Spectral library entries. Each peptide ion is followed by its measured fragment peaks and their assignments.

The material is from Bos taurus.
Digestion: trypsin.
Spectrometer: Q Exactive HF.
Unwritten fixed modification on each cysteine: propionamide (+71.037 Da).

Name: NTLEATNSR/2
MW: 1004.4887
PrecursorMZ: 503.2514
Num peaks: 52
70.066 19
72.081 11
74.060 12 Imm-T
81.382 6
84.045 13 Imm-E-H2O
84.081 24
86.097 84 Imm-L/I
87.056 14 a1
88.040 17
100.076 6
102.055 9 Imm-E
118.968 5
129.102 20
130.086 7
143.082 21
147.112 20
155.081 8
158.093 8 y1-NH3
167.055 10
171.076 24
175.119 23 y1
187.144 18 int(TL-CO)
188.103 58 a2
197.129 13 int(TL-H2O)
198.087 17 b2-H2O
212.959 11
215.139 13 int(TL)
216.098 72 b2
228.134 9
242.149 11
243.134 15 int(LE)
244.092 13
260.197 7
271.149 6
283.176 11
284.159 8
299.060 17
311.172 17 b3-H2O
321.458 7
329.180 12 b3
359.165 7 y3-NH3
376.192 8 y3
471.735 11
477.243 30 y4
485.251 8
486.261 11
493.732 7
548.278 70 y5
659.309 9 y6-H2O
677.322 100 y6
790.402 52 y7
901.421 11
ID confidence: 99%

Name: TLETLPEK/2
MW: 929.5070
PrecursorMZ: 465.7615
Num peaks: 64
70.066 7 Imm-P
72.081 10
74.061 12 a1
84.045 5 Imm-E-H2O
84.081 13 Imm-K-NH3
86.097 26 Imm-L/I
87.056 7
88.040 6
101.072 7
102.055 5 Imm-E
104.054 2
110.072 5
120.081 31
129.102 26 y1-H2O
130.086 5 y1-NH3
136.076 5
143.118 5
147.113 12 y1
169.134 2
175.119 9
183.150 2
187.144 100 a2
197.128 2 b2-H2O
200.140 2
212.140 2
212.954 2
212.975 2
213.086 2
215.139 22 b2
219.080 3
227.102 6 int(PE)
230.149 3
261.156 2
267.110 3
275.104 11
288.204 5
294.148 6
303.097 2
308.171 3
311.154 2
326.173 3 b3-H2O
327.068 4
344.181 2 b3
355.198 2 y3-H2O
366.227 5
373.208 34 y3
401.286 4
407.232 2
430.266 2
437.217 2
486.293 3 y4
494.263 3
516.317 3
521.316 2
527.291 2
544.307 3
587.341 8 y5
608.308 3
621.297 3
639.312 2
698.372 6 y6-H2O
716.382 22 y6
731.447 4
829.458 2
ID confidence: 99%

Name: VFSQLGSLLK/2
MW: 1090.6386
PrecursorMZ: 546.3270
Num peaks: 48
84.045 6 Imm-Q-NH3
84.081 13 Imm-K-NH3
86.097 70 Imm-L/I
87.056 6
101.071 9 Imm-Q
110.072 11
120.081 93 Imm-F
129.102 20 y1-H2O
130.065 6
130.086 7 y1-NH3
136.076 6
143.118 6 int(LG-CO)
147.113 16 y1
159.092 10
171.113 5 int(LG)
175.119 9
183.149 4
197.294 4
198.089 4 int(SQ-H2O)
201.124 7 int(SL)
212.967 19
216.098 10 int(SQ)
219.149 100 a2
229.118 9
247.144 27 b2
258.146 6 int(LGS)
260.198 7 y2
286.142 9
303.554 5
311.174 3
344.420 3
371.230 5 y7-NH3++
373.284 6 y3
388.229 5
458.188 3
460.316 5 y4
487.786 8 y9-H2O++
517.337 16 y5
537.786 3
568.305 4
603.892 3
623.333 5
630.418 12 y6
741.453 7 y7-NH3
758.477 6 y7
845.509 64 y8
862.489 4
992.570 9 y9
ID confidence: 99%